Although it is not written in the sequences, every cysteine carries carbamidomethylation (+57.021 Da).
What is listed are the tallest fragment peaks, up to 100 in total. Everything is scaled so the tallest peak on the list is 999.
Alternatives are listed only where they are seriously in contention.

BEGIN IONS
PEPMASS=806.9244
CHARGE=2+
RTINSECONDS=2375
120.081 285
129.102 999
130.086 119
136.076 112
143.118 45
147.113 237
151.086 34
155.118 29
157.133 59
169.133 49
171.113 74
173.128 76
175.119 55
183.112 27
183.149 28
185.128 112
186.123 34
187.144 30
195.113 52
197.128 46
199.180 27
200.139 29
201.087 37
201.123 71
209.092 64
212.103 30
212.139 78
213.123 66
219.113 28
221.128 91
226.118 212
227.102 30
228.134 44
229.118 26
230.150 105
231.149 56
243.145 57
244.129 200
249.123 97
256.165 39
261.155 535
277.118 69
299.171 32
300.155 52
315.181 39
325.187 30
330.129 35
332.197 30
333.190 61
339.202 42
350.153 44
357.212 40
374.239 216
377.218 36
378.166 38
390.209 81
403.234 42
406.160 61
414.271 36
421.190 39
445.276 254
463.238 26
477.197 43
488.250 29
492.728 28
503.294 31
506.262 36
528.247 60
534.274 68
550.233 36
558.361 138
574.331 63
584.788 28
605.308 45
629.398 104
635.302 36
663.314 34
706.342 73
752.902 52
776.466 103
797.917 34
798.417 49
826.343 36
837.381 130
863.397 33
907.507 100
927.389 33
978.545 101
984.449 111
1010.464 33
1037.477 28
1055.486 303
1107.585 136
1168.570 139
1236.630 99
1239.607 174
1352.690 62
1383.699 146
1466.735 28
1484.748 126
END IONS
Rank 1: KTFEEAMFALALNK, 0.99
Elemental formula: C74H117N17O21S; Intensity explained: 77%; Protein: cysteine-S-conjugate beta-lyase (COPRO5265_1490, B5Y668); Location: 259-272; Measured neutral mass: 1611.834 Da; Order not shown by the fragments: none
What each peak is: 147.113: y1+, 261.155: y2+, 374.239: y3+, 445.276: y4+, 558.361: y5+, 629.398: y6+, 776.466: y7+, 907.507: y8+, 978.545: y9+, 1107.585: y10+, 1236.630: y11+, 1383.699: y12+, 1484.748: y13+, 230.150: b2+, 377.218: b3+, 506.262: b4+, 635.302: b5+, 706.342: b6+, 837.381: b7+, 984.449: b8+, 492.728: b8++, 1055.486: b9+, 528.247: b9++, 1168.570: b10+, 584.788: b10++, 1239.607: b11+, 1352.690: b12+, 1466.735: b13+, 129.102: y1-H2O+, 130.086: y1-NH3+, 243.145: y2-H2O+, 244.129: y2-NH3+, 357.212: y3-NH3+, 212.139: b2-H2O+, 213.123: b2-NH3+, 488.250: b4-H2O+, 1037.477: b9-H2O+, 797.917: p-H2O++, 798.417: p-NH3++, 157.133: int AL-CO, 185.128: int AL, 200.139: int LN-CO, 201.087: int EA, 219.113: int FA, 221.128: int TF-CO, 228.134: int LN, 249.123: int TF, 256.165: int ALA, 277.118: int FE, 299.171: int ALN, 330.129: int EEA, 332.197: int FAL, 350.153: int AMF, 378.166: int TFE, 403.234: int FALA, 406.160: int FEE, 421.190: int AMFA, 463.238: int MFAL, 477.197: int FEEA, 120.081: imm(F)

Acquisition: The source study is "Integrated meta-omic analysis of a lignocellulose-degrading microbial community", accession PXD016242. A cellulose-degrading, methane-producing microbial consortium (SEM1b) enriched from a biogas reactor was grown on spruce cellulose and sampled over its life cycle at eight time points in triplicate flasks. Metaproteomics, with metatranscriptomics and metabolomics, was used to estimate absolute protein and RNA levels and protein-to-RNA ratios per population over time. The sample: organism: SEM1b microbial consortium (Ruminiclostridium thermocellum, Coprothermobacter proteolyticus, Methanothermobacter thermautotrophicus and others); material: cells from culture; medium: spruce cellulose medium; time: 13 h. Digestion enzyme: trypsin. MS instrument: Q Exactive | fragmentation: HCD.